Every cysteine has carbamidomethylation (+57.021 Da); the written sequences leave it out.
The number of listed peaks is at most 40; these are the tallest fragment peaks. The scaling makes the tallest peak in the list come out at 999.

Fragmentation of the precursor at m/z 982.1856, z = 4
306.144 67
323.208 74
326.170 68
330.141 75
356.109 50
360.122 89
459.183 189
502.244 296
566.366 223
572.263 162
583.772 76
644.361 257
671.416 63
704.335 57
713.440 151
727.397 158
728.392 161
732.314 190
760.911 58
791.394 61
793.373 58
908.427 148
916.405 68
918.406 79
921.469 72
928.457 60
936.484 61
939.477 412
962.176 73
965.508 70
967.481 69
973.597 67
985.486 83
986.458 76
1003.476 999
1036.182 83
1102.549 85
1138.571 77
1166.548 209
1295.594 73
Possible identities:
1. SNQELSEQGTSFSQTCLTQFLEDEYPDM[Oxidation]PTEGIK [90%]
Modified residues: oxidation on M28
Mass error: -1.5 ppm
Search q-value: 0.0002
Protein match: Large ribosomal subunit protein mL44 (MRPL44, Q9H9J2)
Taxon: Homo sapiens
Precursor neutral mass: 3924.713 Da
Fragment ions:
b_3	330.141
int. PDM[Oxidation]	360.122
b_4	459.183
y_9²⁺	502.244
b_5	572.263
y_10²⁺	583.772
y_6	644.361
y_7-CH4SO	727.397
y_7	791.394
b_8	916.405
y_9-CH4SO	939.477
y_9-NH3	986.458
y_9	1003.476
y_10	1166.548
y_11	1295.594

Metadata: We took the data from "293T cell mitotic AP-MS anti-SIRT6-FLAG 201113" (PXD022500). The sample was taken from Homo sapiens. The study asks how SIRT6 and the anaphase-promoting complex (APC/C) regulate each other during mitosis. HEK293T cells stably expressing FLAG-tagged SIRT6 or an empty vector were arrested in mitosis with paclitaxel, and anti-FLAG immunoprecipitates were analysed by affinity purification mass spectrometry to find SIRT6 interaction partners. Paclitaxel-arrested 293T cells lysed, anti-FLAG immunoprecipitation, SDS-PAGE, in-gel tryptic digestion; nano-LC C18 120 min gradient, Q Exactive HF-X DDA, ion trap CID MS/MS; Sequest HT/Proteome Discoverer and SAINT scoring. The sample: strain: HEK293T; material: cells; treatment: paclitaxel (mitotic arrest); time: mitosis; medium: DMEM with 10% fetal bovine serum; extract: anti-FLAG immunoprecipitation, in-gel digest. Protease used: trypsin. Fragment ions were generated by HCD.